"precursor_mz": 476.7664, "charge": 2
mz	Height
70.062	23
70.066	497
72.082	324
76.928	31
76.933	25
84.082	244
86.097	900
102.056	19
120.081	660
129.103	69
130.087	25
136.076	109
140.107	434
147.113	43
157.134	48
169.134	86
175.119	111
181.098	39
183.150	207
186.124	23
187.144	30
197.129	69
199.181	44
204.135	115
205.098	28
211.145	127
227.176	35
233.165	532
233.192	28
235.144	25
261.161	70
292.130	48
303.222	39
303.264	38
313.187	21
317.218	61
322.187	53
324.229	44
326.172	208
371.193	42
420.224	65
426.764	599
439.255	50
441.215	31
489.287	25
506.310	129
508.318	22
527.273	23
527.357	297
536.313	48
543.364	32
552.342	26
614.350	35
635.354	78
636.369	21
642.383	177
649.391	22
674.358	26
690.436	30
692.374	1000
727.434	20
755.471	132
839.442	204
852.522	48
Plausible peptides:
1. LFGEK[Propionyl]FR: 0.90
Modified residues: propionylation on K5
Calculated mass: 951.5178 Da
Cleavages seen: 6 of 6
Source protein: Leukotriene A-4 hydrolase (LTA4H, P09960)
Position in protein: 333-339
Taxon: Homo sapiens
Order not fixed by the main ion series: none
Identified fragments: y1 (175.12), y2 (322.19), y3 (506.31), y4 (635.35), y5 (692.37), y6 (839.44), y6++ (420.22), b2 (261.16), y3-NH3 (489.29), y5-H2O (674.36), a2 (233.17), internal FG (205.10), internal GEK[Propionyl] (371.19), L/I immonium (86.10), E immonium (102.06), F immonium (120.08)

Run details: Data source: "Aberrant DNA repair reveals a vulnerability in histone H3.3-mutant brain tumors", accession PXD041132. Origin (species): Homo sapiens. Sample conditions: strain: U2OS; material: cells (histone gel bands from total extract). Cleaved with trypsin. The spectra come from Q Exactive HF, and fragmentation was by HCD.